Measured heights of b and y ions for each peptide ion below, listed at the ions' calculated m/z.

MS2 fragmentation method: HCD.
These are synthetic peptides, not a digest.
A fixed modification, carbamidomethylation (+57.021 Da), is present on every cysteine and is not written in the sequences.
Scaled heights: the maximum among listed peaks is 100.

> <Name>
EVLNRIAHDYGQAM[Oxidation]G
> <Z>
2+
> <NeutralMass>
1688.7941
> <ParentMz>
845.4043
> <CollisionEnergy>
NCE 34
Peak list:
mz[223.0747] = 51 y2
mz[229.1183] = 28 b2
mz[294.1118] = 34 y3
mz[467.2669] = 25 b8²⁺
mz[524.7803] = 89 b9²⁺
mz[606.3120] = 29 b10²⁺
mz[612.3464] = 36 b5
mz[634.8228] = 48 b11²⁺
mz[698.8521] = 99 b12²⁺
mz[725.4304] = 18 b6
mz[734.3706] = 32 b13²⁺
mz[757.2821] = 11 y7
mz[796.4676] = 64 b7
mz[933.5265] = 66 b8
mz[965.3782] = 12 y9
mz[1048.5535] = 100 b9
mz[1268.6382] = 23 b11
mz[1396.6968] = 19 b12

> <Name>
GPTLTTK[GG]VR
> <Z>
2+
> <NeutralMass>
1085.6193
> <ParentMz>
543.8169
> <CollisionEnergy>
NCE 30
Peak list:
mz[155.0815] = 19 b2
mz[175.1190] = 8 y1
mz[256.1292] = 35 b3
mz[274.1874] = 7 y2
mz[369.2133] = 5 b4
mz[416.2560] = 1 y6²⁺
mz[470.2609] = 3 b5
mz[515.3062] = 8 y8²⁺
mz[516.3253] = 11 y3
mz[617.3729] = 39 y4
mz[718.4206] = 100 y5
mz[831.5047] = 41 y6
mz[912.5149] = 1 b8
mz[932.5524] = 33 y7

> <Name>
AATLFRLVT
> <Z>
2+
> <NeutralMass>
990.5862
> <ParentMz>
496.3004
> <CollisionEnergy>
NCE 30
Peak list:
mz[120.0655] = 28 y1
mz[143.0815] = 27 b2
mz[219.1339] = 5 y2
mz[244.1292] = 21 b3
mz[330.6950] = 3 b6²⁺
mz[387.2371] = 2 b7²⁺
mz[488.3191] = 15 y4
mz[635.3875] = 100 y5
mz[660.3828] = 11 b6
mz[748.4716] = 44 y6
mz[773.4669] = 24 b7
mz[849.5193] = 51 y7
mz[872.5353] = 11 b8
mz[920.5564] = 5 y8

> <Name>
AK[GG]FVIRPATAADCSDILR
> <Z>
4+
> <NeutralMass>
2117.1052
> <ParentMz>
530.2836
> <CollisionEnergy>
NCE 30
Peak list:
mz[175.1190] = 28 y1
mz[288.2030] = 43 y2
mz[314.1823] = 28 b2
mz[382.1920] = 11 y6²⁺
mz[401.2871] = 55 y3
mz[415.2558] = 7 b6²⁺
mz[439.7055] = 3 y7²⁺
mz[461.2507] = 13 b3
mz[499.3007] = 11 b8²⁺
mz[516.3140] = 92 y4
mz[549.8246] = 26 b9²⁺
mz[560.3191] = 11 b4
mz[585.3431] = 71 b10²⁺
mz[603.3461] = 100 y5
mz[620.8617] = 37 b11²⁺
mz[673.4032] = 10 b5
mz[678.3751] = 34 b12²⁺
mz[758.3904] = 5 b13²⁺
mz[763.3767] = 24 y6
mz[829.5043] = 13 b6
mz[878.4036] = 12 y7

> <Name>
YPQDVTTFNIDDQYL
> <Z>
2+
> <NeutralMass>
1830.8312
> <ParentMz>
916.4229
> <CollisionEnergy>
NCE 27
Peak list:
mz[132.1019] = 9 y1
mz[295.1652] = 100 y2
mz[423.2238] = 10 y3
mz[504.2089] = 18 b4
mz[603.2773] = 74 b5
mz[704.3250] = 35 b6
mz[805.3727] = 24 b7
mz[952.4411] = 28 b8
mz[1066.4840] = 65 b9
mz[1179.5681] = 52 b10
mz[1294.5950] = 31 b11
mz[1409.6219] = 28 b12
mz[1537.6805] = 43 b13

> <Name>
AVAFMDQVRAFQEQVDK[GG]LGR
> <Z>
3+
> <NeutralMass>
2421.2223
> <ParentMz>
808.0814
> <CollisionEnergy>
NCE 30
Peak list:
mz[171.1128] = 43 b2
mz[175.1190] = 3 y1
mz[232.1404] = 6 y2
mz[242.1499] = 33 b3
mz[345.2245] = 3 y3
mz[389.2183] = 7 b4
mz[401.2325] = 2 y6²⁺
mz[520.2588] = 3 b5
mz[545.2791] = 2 b10²⁺
mz[587.3624] = 14 y4
mz[667.3466] = 2 y10²⁺
mz[702.3893] = 19 y5
mz[747.3639] = 2 b13²⁺
mz[780.9157] = 16 y12²⁺
mz[801.4577] = 13 y6
mz[811.3932] = 2 b14²⁺
mz[830.4499] = 13 y13²⁺
mz[894.4792] = 21 y14²⁺
mz[929.5163] = 9 y7
mz[951.9927] = 57 y15²⁺
mz[1017.5129] = 82 y16²⁺
mz[1018.5139] = 40 b9
mz[1058.5588] = 8 y8
mz[1089.5510] = 5 b10
mz[1091.0471] = 59 y17²⁺
mz[1126.5657] = 100 y18²⁺
mz[1186.6174] = 4 y9
mz[1236.6194] = 2 b11

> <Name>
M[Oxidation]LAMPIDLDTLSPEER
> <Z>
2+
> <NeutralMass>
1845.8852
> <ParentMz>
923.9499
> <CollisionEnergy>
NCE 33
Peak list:
mz[175.1190] = 6 y1
mz[261.1267] = 88 b2
mz[304.1616] = 16 y2
mz[332.1638] = 100 b3
mz[463.2043] = 8 b4
mz[530.2569] = 16 y4
mz[617.2889] = 16 y5
mz[692.8514] = 7 y12²⁺
mz[730.3730] = 5 y6
mz[758.3716] = 2 y13²⁺
mz[831.4207] = 24 y7
mz[946.4476] = 12 y8
mz[1059.5317] = 18 y9
mz[1174.5586] = 16 y10
mz[1287.6427] = 6 y11
mz[1384.6954] = 97 y12
mz[1515.7360] = 17 y13
mz[1586.7731] = 9 y14

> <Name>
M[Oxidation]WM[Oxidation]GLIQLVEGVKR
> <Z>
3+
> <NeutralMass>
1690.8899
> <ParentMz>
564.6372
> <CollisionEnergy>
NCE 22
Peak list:
mz[175.1190] = 4 y1
mz[230.1555] = 3 y4²⁺
mz[294.6768] = 5 y5²⁺
mz[303.2139] = 2 y2
mz[334.1220] = 24 b2
mz[344.2110] = 5 y6²⁺
mz[400.7531] = 7 y7²⁺
mz[402.2823] = 1 y3
mz[459.3038] = 13 y4
mz[464.7823] = 13 y8²⁺
mz[481.1574] = 12 b3
mz[521.3244] = 17 y9²⁺
mz[577.8664] = 4 y10²⁺
mz[588.3464] = 30 y5
mz[606.3771] = 84 y11²⁺
mz[651.2629] = 11 b5
mz[679.8948] = 100 y12²⁺
mz[687.4148] = 21 y6
mz[764.3470] = 6 b6
mz[772.9345] = 24 y13²⁺
mz[800.4988] = 11 y7
mz[892.4056] = 12 b7
mz[928.5574] = 8 y8
mz[1005.4896] = 6 b8

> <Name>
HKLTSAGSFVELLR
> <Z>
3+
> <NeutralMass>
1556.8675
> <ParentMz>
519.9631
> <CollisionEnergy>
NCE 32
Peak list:
mz[175.1190] = 15 y1
mz[266.1612] = 7 b2
mz[288.2030] = 10 y2
mz[315.2027] = 3 y5²⁺
mz[319.6847] = 2 b6²⁺
mz[348.1954] = 2 b7²⁺
mz[379.2452] = 3 b3
mz[388.7369] = 2 y6²⁺
mz[391.7114] = 5 b8²⁺
mz[401.2871] = 28 y3
mz[465.2456] = 9 b9²⁺
mz[480.2929] = 3 b4
mz[530.3297] = 100 y4
mz[567.3250] = 3 b5
mz[629.3981] = 81 y5
mz[638.3621] = 6 b6
mz[695.3835] = 7 b7
mz[776.4665] = 29 y6
mz[782.4155] = 14 b8
mz[863.4985] = 11 y7
mz[920.5200] = 17 y8
mz[929.4839] = 9 b9
mz[991.5571] = 2 y9